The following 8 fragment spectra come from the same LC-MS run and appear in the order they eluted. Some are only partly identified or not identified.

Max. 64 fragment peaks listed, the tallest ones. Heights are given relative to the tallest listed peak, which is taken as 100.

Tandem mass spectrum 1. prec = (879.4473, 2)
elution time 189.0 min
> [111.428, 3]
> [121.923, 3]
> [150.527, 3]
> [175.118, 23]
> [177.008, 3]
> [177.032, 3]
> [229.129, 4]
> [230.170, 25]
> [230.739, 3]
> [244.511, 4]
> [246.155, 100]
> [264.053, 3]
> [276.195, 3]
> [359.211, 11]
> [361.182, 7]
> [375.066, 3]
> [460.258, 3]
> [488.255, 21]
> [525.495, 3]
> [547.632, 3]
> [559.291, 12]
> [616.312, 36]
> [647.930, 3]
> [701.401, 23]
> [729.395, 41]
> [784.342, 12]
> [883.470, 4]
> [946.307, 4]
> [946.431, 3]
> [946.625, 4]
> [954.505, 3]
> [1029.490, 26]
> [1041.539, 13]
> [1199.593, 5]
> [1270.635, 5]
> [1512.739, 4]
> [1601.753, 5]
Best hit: [TMT6plex]-EEAGLPGASPSATN[Deamidated]AR, very high
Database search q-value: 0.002
Fragment matches: 175.118 (y(1)), 229.129 (y(2)-NH3), 230.170 (whole tag), 246.155 (y(2)), 359.211 (b(1)), 361.182 (y(3)), 460.258 (a(2)), 488.255 (b(2)), 559.291 (b(3)), 616.312 (b(4)), 701.401 (a(5)), 729.395 (b(5)), 883.470 (b(7)), 954.505 (b(8)), 1029.490 (y(11)), 1041.539 (b(9)), 1199.593 (y(13)), 1270.635 (y(14)), 1512.739 (b(14))

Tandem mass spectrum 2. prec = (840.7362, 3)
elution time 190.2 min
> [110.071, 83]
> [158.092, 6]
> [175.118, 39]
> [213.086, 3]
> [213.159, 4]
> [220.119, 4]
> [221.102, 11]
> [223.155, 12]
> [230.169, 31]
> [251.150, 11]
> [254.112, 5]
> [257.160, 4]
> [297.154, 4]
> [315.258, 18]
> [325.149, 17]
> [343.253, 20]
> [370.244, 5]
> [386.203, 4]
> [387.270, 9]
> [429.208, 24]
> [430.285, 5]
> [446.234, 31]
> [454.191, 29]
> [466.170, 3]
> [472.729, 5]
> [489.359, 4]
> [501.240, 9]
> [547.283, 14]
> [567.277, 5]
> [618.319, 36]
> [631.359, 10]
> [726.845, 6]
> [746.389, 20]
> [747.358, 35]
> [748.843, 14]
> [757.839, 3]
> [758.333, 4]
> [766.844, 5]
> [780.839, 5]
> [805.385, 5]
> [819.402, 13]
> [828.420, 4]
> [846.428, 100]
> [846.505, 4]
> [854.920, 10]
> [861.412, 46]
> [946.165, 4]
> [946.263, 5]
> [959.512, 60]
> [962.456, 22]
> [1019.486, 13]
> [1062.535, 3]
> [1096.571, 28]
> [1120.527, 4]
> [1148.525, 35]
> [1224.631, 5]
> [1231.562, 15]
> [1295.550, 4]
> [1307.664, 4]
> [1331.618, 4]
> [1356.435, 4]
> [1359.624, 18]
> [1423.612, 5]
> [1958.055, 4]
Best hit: [TMT6plex]-ISSNDDTGEM[Oxidation]QHIVEATPSSR at M+1, very high
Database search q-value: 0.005
Fragment matches: 110.071 (H immonium), 158.092 (y(1)-NH3), 175.118 (y(1)), 213.159 (int(IV)), 223.155 (int(HI-CO)), 230.169 (whole tag), 251.150 (int(HI)), 315.258 (a(1)), 343.253 (b(1)), 429.208 (y(4)-NH3), 430.285 (b(2)), 446.234 (y(4)), 547.283 (y(5)), 618.319 (y(6)), 631.359 (b(4)), 746.389 (b(5)), 747.358 (y(7)), 780.839 (b(12)++), 828.420 (y(8)-H2O), 846.428 (y(8)), 861.412 (b(6)), 959.512 (y(9)), 962.456 (b(7)), 1019.486 (b(8)), 1096.571 (y(10)), 1120.527 (a(9)), 1148.525 (b(9)), 1224.631 (y(11)), 1231.562 (b(10)-CH4SO), 1295.550 (b(10)), 1307.664 (y(12)-CH4SO), 1359.624 (b(11)-CH4SO), 1423.612 (b(11))

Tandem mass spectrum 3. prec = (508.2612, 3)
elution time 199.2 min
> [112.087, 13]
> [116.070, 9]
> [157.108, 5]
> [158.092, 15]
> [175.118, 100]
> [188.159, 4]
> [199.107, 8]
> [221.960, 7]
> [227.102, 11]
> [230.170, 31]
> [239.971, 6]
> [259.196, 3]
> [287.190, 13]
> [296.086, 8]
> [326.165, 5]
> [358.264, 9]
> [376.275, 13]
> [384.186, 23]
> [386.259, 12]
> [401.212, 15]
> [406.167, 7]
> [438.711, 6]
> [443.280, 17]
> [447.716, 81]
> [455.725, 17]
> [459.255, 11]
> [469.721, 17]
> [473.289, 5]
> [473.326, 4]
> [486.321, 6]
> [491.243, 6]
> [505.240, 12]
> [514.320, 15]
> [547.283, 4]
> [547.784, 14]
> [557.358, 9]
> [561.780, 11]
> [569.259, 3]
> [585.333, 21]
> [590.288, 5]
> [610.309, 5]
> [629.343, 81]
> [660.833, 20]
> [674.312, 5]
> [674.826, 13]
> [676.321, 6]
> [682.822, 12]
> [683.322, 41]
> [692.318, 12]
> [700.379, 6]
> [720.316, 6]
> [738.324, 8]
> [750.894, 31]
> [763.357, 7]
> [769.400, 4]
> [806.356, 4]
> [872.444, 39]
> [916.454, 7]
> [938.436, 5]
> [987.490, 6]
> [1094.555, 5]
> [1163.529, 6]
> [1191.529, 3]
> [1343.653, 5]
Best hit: unknown

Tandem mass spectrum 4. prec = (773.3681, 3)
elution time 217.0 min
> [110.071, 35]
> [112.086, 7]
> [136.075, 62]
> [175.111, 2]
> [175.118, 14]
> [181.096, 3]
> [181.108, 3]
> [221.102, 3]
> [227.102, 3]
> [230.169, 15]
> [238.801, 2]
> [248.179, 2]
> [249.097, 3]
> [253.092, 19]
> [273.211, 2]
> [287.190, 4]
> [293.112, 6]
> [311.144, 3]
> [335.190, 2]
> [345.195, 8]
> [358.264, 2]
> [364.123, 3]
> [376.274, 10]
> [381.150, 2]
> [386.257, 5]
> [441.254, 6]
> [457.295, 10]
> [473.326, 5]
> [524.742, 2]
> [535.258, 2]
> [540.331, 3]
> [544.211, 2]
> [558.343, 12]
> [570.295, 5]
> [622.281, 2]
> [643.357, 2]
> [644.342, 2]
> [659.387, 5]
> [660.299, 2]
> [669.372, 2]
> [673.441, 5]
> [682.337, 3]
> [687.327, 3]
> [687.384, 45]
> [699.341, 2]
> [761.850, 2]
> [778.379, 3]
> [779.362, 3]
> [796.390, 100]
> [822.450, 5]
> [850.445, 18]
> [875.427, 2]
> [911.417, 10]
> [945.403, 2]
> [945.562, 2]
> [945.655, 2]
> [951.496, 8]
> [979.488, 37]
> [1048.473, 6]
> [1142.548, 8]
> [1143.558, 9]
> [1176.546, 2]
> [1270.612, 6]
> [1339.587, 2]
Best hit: [TMT6plex]-GVATEYEYQHDPEELH[Oxidation]R, moderate
Fragment matches: 110.071 (H immonium), 112.086 (R-NH3 immonium), 136.075 (Y immonium), 175.118 (y(1)), 227.102 (int(PE)), 230.169 (whole tag), 253.092 (int(HD)), 287.190 (b(1)), 293.112 (int(EY)), 311.144 (y(2)-NH3), 358.264 (a(2)), 381.150 (int(QHD)), 386.257 (b(2)), 441.254 (y(3)), 457.295 (b(3)), 524.742 (y(8)++), 540.331 (b(4)-H2O), 544.211 (int(YQHD)), 558.343 (b(4)), 570.295 (y(4)), 622.281 (int(PEELH[Oxidation])), 659.387 (a(5)), 669.372 (b(5)-H2O), 687.384 (b(5)), 699.341 (y(5)), 761.850 (b(11)++), 778.379 (y(6)-H2O), 779.362 (y(6)-NH3), 796.390 (y(6)), 822.450 (a(6)), 850.445 (b(6)), 911.417 (y(7)), 951.496 (a(7)), 979.488 (b(7)), 1048.473 (y(8)), 1142.548 (b(8)), 1143.558 (b(8) M+1), 1270.612 (b(9)), 1339.587 (y(10))

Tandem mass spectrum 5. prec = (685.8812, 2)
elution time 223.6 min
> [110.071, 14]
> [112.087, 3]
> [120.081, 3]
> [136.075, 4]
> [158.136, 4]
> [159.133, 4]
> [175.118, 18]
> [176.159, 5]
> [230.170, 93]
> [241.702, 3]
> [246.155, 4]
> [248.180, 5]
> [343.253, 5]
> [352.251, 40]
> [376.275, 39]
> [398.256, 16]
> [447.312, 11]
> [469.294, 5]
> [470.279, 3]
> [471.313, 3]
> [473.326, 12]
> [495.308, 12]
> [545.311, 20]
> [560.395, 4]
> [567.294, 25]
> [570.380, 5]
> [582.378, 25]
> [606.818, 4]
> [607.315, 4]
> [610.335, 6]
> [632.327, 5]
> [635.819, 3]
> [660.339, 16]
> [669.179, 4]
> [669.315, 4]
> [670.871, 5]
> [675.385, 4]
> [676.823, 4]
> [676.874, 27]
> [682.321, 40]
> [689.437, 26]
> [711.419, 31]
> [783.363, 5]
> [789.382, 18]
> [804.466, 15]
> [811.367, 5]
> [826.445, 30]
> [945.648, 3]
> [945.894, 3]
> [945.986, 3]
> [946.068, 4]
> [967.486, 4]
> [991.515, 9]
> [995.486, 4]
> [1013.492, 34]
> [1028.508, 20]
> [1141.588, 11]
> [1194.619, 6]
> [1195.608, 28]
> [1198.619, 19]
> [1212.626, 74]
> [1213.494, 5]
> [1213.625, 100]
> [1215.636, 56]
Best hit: [TMT6plex]-LSDDEIAK[TMT6plex] + a sodium ion in place of a proton (+21.982 Da) (site open), high
Fragment matches: 230.170 (whole tag), 343.253 (b(1)), 376.275 (y(1)), 447.312 (y(2)), 545.311 (b(3)), 560.395 (y(3)), 676.874 (p-H2O++), 682.321 (b(4)), 689.437 (y(4)), 783.363 (a(5)), 811.367 (b(5)), 826.445 (y(5)), 967.486 (a(7)), 995.486 (b(7)), 1028.508 (y(7))

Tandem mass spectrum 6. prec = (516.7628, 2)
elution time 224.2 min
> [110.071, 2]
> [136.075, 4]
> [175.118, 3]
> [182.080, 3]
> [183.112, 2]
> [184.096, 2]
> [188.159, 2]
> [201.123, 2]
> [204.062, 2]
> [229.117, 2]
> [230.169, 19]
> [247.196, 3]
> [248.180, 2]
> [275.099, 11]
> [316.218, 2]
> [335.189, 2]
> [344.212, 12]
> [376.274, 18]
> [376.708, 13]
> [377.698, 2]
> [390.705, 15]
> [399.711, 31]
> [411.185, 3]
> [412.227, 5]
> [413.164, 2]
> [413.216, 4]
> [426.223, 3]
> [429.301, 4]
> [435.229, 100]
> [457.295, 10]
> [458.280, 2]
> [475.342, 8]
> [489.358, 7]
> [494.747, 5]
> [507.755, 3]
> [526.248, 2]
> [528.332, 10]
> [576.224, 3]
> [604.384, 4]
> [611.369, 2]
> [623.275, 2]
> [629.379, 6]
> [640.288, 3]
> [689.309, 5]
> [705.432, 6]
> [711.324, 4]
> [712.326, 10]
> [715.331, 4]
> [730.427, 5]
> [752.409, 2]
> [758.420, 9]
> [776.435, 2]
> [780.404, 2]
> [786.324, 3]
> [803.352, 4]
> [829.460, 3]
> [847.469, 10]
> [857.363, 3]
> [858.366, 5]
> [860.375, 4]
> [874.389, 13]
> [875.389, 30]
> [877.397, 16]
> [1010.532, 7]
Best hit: unidentified

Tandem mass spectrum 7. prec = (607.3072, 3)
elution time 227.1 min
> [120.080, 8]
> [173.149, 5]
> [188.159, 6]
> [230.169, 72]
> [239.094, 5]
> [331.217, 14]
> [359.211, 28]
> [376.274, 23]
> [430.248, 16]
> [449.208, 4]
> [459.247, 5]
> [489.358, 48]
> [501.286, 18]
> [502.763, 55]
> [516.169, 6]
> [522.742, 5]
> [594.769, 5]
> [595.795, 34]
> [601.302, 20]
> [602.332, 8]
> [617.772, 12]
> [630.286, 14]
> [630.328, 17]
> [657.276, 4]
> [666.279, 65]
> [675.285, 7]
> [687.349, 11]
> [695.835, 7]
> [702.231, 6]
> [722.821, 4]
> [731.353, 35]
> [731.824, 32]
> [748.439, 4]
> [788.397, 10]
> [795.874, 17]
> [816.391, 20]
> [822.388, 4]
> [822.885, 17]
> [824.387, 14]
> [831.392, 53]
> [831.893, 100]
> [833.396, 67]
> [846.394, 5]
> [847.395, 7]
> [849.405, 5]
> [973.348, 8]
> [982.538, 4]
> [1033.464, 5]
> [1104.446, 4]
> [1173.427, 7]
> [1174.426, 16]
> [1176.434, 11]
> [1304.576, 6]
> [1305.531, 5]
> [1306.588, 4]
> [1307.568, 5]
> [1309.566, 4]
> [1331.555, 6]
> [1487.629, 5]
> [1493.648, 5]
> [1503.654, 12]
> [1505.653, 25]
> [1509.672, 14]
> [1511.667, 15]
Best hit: [TMT6plex]-EAAEGESFGSDLK[TMT6plex] and a sodium ion in place of a proton (+21.982 Da), position not fixed by the fragments, high
Fragment matches: 120.080 (F immonium), 230.169 (whole tag), 331.217 (a(1)), 359.211 (b(1)), 376.274 (y(1)), 430.248 (b(2)), 459.247 (y(6)++), 489.358 (y(2)), 501.286 (b(3)), 502.763 (y(7)++), 595.795 (y(9)++), 601.302 (p-H2O+++), 602.332 (a(4)), 630.328 (b(4)), 687.349 (b(5)), 695.835 (y(11)++), 731.353 (y(12)++), 788.397 (a(6)), 816.391 (b(6)), 1331.555 (b(11))

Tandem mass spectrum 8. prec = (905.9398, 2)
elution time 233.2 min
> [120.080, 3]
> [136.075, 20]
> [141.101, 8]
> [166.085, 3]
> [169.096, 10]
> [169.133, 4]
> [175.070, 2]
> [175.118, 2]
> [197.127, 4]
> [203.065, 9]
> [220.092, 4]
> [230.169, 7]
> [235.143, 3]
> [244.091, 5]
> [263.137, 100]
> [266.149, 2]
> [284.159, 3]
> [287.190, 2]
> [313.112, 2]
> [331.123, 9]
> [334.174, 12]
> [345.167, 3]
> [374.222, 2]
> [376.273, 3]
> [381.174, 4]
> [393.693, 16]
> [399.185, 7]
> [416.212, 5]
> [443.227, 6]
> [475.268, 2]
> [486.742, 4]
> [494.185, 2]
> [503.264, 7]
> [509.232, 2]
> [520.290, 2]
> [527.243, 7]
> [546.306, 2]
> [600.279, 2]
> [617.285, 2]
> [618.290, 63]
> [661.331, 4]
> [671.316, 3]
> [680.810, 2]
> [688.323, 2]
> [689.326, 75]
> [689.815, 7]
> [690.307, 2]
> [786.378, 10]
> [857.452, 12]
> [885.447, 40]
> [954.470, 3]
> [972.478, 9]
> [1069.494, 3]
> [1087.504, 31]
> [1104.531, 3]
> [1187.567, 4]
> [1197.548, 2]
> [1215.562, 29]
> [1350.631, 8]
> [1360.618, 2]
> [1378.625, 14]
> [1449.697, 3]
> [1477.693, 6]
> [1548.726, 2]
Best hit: [TMT6plex]-GSEDAPVSDQYVAPF, very high
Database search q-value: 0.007
Fragment matches: 120.080 (F immonium), 136.075 (Y immonium), 141.101 (int(AP-CO)), 166.085 (y(1)), 169.096 (int(AP)), 169.133 (int(PV-CO)), 175.070 (int(SD-CO)), 197.127 (int(PV)), 203.065 (int(SD)), 230.169 (whole tag), 244.091 (int(DQ)), 263.137 (y(2)), 266.149 (int(PVS-H2O)), 284.159 (int(PVS)), 287.190 (b(1)), 313.112 (int(SDQ-H2O)), 331.123 (int(SDQ)), 334.174 (y(3)), 374.222 (b(2)), 399.185 (int(PVSD)), 475.268 (a(3)), 494.185 (int(SDQY)), 503.264 (b(3)), 527.243 (int(PVSDQ)), 600.279 (b(4)-H2O), 618.290 (b(4)), 661.331 (a(5)), 671.316 (b(5)-H2O), 689.326 (b(5)), 690.307 (int(PVSDQY)), 786.378 (b(6)), 857.452 (a(7)), 885.447 (b(7)), 954.470 (b(8)-H2O), 972.478 (b(8)), 1069.494 (b(9)-H2O), 1087.504 (b(9)), 1104.531 (y(10)-H2O), 1187.567 (a(10)), 1197.548 (b(10)-H2O), 1215.562 (b(10)), 1350.631 (a(11)), 1360.618 (b(11)-H2O), 1378.625 (b(11)), 1449.697 (a(12)), 1477.693 (b(12)), 1548.726 (b(13))

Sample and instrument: Sample organism: Chlamydomonas reinhardtii. The study asks how the kinase CDKL5 (LF5) is activated by LF2 and how its loss changes cilia in Chlamydomonas. Purified flagella from wild type and lf5 mutant cells, along with CDKL5 mutant and rescued strains, were compared by TMT-labelled proteomics and phosphoproteomics. Each run holds a TMT mix of several strains. Recorded for this sample: method: TMT 6-plex, Q Exactive Plus. Cleaved with trypsin. The technique used to fragment the peptides was HCD.